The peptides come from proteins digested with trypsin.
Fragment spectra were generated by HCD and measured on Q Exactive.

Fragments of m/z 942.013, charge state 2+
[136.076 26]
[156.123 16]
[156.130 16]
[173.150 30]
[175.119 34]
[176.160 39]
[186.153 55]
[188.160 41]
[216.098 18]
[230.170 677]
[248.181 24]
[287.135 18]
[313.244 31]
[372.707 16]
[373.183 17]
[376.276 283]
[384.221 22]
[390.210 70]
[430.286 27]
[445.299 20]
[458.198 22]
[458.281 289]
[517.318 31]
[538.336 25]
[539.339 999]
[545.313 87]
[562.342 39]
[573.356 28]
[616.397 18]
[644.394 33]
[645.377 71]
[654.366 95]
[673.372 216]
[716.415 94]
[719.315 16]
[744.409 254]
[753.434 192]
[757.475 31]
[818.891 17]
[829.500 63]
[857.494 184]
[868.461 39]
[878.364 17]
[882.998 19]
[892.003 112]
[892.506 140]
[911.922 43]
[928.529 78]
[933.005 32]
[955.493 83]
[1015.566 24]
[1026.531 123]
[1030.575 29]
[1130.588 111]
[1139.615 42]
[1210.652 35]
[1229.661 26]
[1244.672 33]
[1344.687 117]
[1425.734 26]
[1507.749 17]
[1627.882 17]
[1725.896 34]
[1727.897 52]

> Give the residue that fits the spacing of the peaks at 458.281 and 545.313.
Spacing 87.032 -> serine (S), residue mass 87.032.

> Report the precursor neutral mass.
1882.011 Da [(m/z − 1.00728) × 2].

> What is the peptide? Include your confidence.
(tmt)-K(succ)SQAIASDVDYK(tmt)
Confidence: probable, 90%

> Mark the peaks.
376.276 = y1, 539.339 = y2, 654.366 = y3, 753.434 = y4, 868.461 = y5, 955.493 = y6, 1026.531 = y7, 1139.615 = y8, 1210.652 = y9, 1425.734 = y11, 458.281 = b1, 545.313 = b2, 673.372 = b3, 744.409 = b4, 857.494 = b5, 928.529 = b6, 1015.566 = b7, 1130.588 = b8, 1229.661 = b9, 1344.687 = b10, 1507.749 = b11, 430.286 = a1, 517.318 = a2, 645.377 = a3, 716.415 = a4, 829.500 = a5, 933.005 = prec-H2O 2+, 216.098 = internal SQ, 287.135 = internal SQA, 384.221 = internal QAIA, 136.076 = immonium Y, 230.170 = tag ion

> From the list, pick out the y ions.
y1, y2, y3, y4, y5, y6, y7, y8, y9 and y11.